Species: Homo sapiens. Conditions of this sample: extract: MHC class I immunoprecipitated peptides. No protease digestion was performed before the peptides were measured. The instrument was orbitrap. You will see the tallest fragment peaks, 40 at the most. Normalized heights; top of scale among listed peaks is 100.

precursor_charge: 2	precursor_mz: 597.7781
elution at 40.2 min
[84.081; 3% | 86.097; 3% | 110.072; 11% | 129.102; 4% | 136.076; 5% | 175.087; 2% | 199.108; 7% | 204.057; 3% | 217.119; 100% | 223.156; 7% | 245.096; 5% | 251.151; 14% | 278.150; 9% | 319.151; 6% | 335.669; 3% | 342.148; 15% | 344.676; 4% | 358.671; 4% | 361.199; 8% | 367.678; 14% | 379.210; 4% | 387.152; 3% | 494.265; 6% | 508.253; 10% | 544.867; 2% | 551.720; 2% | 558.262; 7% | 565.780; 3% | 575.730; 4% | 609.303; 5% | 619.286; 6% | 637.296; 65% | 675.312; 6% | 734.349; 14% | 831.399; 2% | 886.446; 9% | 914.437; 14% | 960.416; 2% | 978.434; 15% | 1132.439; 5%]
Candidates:
* HLQEEPPM[Oxidation]PT: very high
PTMs: oxidation on M8
Formula: C51H79N13O18S
Mass error: +2.5 ppm
Intensity explained: 85%
Organism: Homo sapiens
Measured neutral mass: 1193.542 Da
Residues whose order the peaks leave open: H1-L2, P9-T10
Fragment matches:
[84.081; 3% [unknown] | 86.097; 3% [imm L/I] | 110.072; 11% [imm H] | 129.102; 4% [unknown] | 136.076; 5% [unknown] | 175.087; 2% [unknown] | 199.108; 7% [y2-18] | 204.057; 3% [unknown] | 217.119; 100% [y2] | 223.156; 7% [a2] | 245.096; 5% [int. PM[Oxidation]] | 251.151; 14% [b2] | 278.150; 9% [unknown] | 319.151; 6% [b5^2+] | 335.669; 3% [unknown] | 342.148; 15% [int. PPM[Oxidation]] | 344.676; 4% [unknown] | 358.671; 4% [b6-18^2+] | 361.199; 8% [b3-18] | 367.678; 14% [b6^2+] | 379.210; 4% [b3] | 387.152; 3% [int. QEE] | 494.265; 6% [y5-64] | 508.253; 10% [b4] | 544.867; 2% [unknown] | 551.720; 2% [unknown] | 558.262; 7% [y5] | 565.780; 3% [precursor-64^2+] | 575.730; 4% [unknown] | 609.303; 5% [a5] | 619.286; 6% [b5-18] | 637.296; 65% [b5] | 675.312; 6% [unknown] | 734.349; 14% [b6] | 831.399; 2% [b7] | 886.446; 9% [unknown] | 914.437; 14% [b8-64] | 960.416; 2% [unknown] | 978.434; 15% [b8] | 1132.439; 5% [unknown]]